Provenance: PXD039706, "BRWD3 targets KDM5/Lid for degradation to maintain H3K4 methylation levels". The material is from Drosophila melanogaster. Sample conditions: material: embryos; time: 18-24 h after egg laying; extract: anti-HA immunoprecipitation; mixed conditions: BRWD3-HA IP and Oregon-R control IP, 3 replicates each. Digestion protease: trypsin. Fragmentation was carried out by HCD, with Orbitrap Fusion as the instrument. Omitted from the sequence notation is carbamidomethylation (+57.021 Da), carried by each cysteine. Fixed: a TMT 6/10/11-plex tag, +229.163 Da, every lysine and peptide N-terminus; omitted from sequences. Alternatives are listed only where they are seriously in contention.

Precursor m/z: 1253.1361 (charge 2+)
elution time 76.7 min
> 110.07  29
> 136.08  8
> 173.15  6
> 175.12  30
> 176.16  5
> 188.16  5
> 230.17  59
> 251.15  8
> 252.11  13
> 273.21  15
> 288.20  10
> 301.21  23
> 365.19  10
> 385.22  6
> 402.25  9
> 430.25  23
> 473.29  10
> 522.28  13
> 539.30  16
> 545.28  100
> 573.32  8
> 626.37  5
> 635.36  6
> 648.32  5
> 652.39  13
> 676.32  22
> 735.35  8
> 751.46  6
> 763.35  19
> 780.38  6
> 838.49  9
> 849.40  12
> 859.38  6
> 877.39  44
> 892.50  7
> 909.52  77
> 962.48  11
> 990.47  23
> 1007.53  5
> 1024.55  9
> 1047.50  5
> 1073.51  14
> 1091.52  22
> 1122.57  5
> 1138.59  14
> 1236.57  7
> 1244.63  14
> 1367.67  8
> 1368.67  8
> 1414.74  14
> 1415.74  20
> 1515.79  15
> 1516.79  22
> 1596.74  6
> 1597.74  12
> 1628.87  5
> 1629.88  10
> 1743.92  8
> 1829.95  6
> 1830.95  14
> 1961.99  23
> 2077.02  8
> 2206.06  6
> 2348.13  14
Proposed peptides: {"AEDMSNLTYLNDASVLHNLR": "confident"}
Theoretical neutral mass: 2504.2532 Da | Precursor error: +1.8 ppm | Backbone bonds with an ion: 17 of 19 | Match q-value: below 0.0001 | Neutral mass: 2504.258 Da | Order taken from the database: Y9-L10, H17-N18
Peak annotations:
ion	m/z
imm H	110.07
imm Y	136.08
y1	175.12
whole tag	230.17
internal-LH	251.15
internal-HN	252.11
a1	273.21
y2	288.20
b1	301.21
internal-LHN	365.19
y3-NH3	385.22
b2	430.25
y4-NH3	522.28
y4	539.30
b3	545.28
y5-NH3	635.36
a4	648.32
y5	652.39
b4	676.32
a5	735.35
y6	751.46
b5	763.35
y7	838.49
a6	849.40
b6-H2O	859.38
b6	877.39
y8-NH3	892.50
y8	909.52
a7	962.48
b7	990.47
y9-NH3	1007.53
y9	1024.55
b8-H2O	1073.51
b8	1091.52
y10	1138.59
b9-H2O	1236.57
p-NH3++	1244.63
b10	1367.67
b10 isotope	1368.67
y12	1414.74
y12 isotope	1415.74
y13	1515.79
y13 isotope	1516.79
b12	1596.74
y14	1628.87
y14 isotope	1629.88
y16	1829.95